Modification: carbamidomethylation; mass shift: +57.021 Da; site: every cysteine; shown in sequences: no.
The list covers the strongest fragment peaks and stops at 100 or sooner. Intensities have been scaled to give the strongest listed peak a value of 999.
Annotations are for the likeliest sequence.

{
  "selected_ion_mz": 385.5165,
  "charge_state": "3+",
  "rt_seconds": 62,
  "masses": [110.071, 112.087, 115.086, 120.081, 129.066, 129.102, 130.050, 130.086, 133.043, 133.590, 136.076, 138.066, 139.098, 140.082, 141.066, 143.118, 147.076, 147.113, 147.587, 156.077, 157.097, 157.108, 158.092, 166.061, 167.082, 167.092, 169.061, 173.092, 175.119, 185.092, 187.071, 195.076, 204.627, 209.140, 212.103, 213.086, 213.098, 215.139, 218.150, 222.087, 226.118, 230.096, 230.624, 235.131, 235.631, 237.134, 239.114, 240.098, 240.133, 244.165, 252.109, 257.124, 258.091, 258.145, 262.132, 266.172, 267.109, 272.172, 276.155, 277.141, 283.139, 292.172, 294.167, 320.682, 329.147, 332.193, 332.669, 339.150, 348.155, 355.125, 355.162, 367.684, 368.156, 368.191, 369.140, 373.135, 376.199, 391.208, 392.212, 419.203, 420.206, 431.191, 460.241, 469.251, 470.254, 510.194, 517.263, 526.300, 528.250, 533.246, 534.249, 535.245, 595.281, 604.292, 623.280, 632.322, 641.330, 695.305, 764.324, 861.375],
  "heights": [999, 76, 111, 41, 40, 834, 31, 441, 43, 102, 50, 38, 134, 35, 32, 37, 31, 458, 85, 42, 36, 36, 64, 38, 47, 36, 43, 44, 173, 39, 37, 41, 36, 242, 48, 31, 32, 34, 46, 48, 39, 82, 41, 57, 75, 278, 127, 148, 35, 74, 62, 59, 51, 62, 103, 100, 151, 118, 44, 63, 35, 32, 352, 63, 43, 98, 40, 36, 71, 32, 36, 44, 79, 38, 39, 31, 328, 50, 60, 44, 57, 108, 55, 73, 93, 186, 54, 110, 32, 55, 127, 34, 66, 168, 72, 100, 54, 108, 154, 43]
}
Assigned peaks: 147.11 y1, 276.16 y2, 460.24 y4, 230.62 y4²⁺, 517.26 y5, 604.29 y6, 764.32 y7, 861.38 y8, 431.19 y8²⁺, 294.17 b2, 147.59 b2²⁺, 695.31 b6, 348.16 b6²⁺, 129.10 y1-H2O, 130.09 y1-NH3, 258.15 y2-H2O, 173.09 y3-H2O²⁺, 277.14 b2-NH3, 339.15 b6-H2O²⁺, 266.17 a2, 329.15 internal SGPS, 110.07 imm H, 112.09 imm R-NH3, 133.04 imm C(cam)
Putative peptide: RHPCSGPSEK
Probability: 99%
Next best: nothing close
Chemical formula: C46H75N17O16S; Calculated mass: 1153.5298 Da; Precursor error: -1.9 ppm; Explained intensity: 45%; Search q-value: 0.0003; Protein: Retinal-specific phospholipid-transporting ATPase ABCA4 (ABCA4, F1MWM0); Protein's organism: Bos taurus; Order not fixed by the main ion series: R1-H2, P7-S8

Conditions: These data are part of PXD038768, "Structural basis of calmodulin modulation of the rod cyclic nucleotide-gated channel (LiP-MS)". Species of origin: Bos taurus. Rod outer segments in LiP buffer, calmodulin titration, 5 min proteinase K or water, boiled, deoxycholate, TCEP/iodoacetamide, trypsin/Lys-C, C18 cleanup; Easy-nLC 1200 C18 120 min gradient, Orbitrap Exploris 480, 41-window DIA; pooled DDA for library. The sample: material: rod outer segment membranes. Proteins were cut into peptides with trypsin. Instrument: Orbitrap Exploris 480, HCD.